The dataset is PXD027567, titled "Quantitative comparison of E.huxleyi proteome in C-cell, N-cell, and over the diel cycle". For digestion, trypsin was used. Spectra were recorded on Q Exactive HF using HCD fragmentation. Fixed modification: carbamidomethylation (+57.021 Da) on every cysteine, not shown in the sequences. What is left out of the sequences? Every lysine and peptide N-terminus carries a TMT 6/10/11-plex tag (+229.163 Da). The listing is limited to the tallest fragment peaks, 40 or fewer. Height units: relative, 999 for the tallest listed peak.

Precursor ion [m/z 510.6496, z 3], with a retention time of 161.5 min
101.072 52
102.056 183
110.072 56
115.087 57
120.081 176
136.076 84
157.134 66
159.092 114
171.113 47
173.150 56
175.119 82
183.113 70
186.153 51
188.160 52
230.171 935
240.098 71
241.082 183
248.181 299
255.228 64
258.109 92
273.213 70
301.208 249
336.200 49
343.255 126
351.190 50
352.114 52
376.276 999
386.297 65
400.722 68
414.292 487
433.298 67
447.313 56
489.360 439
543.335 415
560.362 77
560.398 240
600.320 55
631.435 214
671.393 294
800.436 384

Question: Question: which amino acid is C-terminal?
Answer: Lysine, written K.

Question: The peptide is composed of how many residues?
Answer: A total of 10 residues.

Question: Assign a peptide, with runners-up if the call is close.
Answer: ALEQEVAALK
Match probability: 0.99
Alternative assignments: none in contention

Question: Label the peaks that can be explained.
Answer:
* 376.276 = y1
* 489.360 = y2
* 560.398 = y3
* 631.435 = y4
* 301.208 = b1
* 414.292 = b2
* 543.335 = b3
* 671.393 = b4
* 800.436 = b5
* 273.213 = a1
* 386.297 = a2
* 171.113 = internal VA
* 240.098 = internal EQ-H2O
* 258.109 = internal EQ
* 101.072 = Imm-Q
* 102.056 = Imm-E
* 230.171 = tag ion

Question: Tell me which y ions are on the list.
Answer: y1, y2, y3 and y4.

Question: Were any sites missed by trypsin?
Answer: None.

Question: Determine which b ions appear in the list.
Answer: b1, b2, b3, b4 and b5.